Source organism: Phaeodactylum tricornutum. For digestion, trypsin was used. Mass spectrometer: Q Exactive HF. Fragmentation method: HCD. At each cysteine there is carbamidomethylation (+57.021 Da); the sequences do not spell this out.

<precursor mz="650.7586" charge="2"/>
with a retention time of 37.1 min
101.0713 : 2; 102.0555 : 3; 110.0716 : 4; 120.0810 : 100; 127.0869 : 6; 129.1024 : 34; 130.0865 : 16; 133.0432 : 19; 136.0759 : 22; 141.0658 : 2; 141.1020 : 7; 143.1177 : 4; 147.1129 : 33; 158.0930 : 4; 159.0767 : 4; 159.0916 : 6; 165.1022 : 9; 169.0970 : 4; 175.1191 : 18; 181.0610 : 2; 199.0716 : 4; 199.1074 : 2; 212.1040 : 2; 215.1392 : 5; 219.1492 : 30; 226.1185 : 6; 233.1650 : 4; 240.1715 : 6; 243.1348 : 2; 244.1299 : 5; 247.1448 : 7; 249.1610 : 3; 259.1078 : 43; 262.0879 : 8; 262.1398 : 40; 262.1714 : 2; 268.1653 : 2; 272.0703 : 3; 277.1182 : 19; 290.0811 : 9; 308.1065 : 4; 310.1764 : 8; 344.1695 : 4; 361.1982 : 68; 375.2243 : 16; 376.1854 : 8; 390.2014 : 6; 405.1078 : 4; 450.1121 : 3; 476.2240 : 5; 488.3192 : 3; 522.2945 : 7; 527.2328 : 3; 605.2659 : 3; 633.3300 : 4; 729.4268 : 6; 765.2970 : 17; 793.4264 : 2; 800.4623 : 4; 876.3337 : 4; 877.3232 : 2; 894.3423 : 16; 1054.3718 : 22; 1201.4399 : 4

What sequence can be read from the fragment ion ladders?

At charge 2+, a precursor m/z of 650.7586 gives a neutral mass of 1299.503 Da.

y ladder, starting at 19.018 for water plus a proton, read from the C-terminus:
y1 175.1191: +156.1013 = R
y2 361.1982: +186.0791 = W
y3 476.2240: +115.0258 = D
y4 605.2659: +129.0419 = E
y5 765.2970: +160.0311 = C(+57.02)
y6 894.3423: +129.0453 = E
y7 1054.3718: +160.0295 = C(+57.02)
y8 1201.4399: +147.0681 = F
Going from the last y ion to the whole peptide (MH+): 99.07 = V

Record: peptide VFCECEDWR, matched; mass 1299.501 Da, calculated.

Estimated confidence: 99%
Matched peaks: y1 +R (175.12) | y2 +W (361.20) | y3 +D (476.22) | y4 +E (605.27) | y5 +C (765.30) | y6 +E (894.34) | y7 +C (1054.37) | y8 +F (1201.44) | b2 +VF (247.14) | y1-NH3 (158.09) | y2-NH3 (344.17) | y6-H2O (876.33) | y6-NH3 (877.32) | a2 (219.15) | internal CE-CO (262.09) | internal CE-H2O (272.07) | internal CE (290.08) | internal FC (308.11) | internal CED (405.11) | internal CEC (450.11) | imm(E) (102.06) | imm(F) (120.08) | imm(C(cam)) (133.04) | imm(W) (159.09)